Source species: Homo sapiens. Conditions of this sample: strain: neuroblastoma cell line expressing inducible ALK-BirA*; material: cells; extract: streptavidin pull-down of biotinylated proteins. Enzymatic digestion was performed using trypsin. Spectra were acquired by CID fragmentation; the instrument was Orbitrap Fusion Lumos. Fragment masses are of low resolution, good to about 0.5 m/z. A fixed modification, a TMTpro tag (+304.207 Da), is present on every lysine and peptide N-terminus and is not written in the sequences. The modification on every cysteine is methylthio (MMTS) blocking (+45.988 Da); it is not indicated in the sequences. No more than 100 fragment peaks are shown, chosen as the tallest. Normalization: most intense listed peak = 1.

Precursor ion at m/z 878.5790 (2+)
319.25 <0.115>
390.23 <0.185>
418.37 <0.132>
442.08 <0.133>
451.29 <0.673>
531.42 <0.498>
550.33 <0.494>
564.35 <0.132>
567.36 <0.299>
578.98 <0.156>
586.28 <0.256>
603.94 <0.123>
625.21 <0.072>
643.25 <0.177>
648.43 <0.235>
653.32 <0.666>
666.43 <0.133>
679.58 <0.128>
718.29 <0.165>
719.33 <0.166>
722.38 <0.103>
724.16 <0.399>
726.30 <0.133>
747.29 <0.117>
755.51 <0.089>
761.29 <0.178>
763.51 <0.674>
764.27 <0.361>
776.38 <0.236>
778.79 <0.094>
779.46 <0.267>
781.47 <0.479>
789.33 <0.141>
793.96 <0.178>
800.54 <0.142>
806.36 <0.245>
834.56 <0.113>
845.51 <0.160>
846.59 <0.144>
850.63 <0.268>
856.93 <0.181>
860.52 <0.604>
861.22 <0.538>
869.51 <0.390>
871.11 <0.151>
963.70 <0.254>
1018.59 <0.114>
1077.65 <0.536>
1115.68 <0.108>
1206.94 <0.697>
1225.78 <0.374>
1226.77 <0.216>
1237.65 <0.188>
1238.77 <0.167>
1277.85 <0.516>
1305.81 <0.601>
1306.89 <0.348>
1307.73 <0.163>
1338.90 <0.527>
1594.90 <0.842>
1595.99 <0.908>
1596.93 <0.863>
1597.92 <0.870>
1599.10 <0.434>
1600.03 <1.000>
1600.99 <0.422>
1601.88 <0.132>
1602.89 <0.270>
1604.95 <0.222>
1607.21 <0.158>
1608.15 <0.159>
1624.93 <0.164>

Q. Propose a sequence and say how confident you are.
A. {"IIKNEVK": "98%"}

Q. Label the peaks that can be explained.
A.
451.29 → y1
550.33 → y2
679.58 → y3
1225.78 → y5
1338.90 → y6
418.37 → b1
531.42 → b2
963.70 → b3
1077.65 → b4
1206.94 → b5
1305.81 → b6
776.38 → y4-NH3
390.23 → a1
869.51 → precursor-H2O^2
1226.77 → y5 13C
1306.89 → b6 13C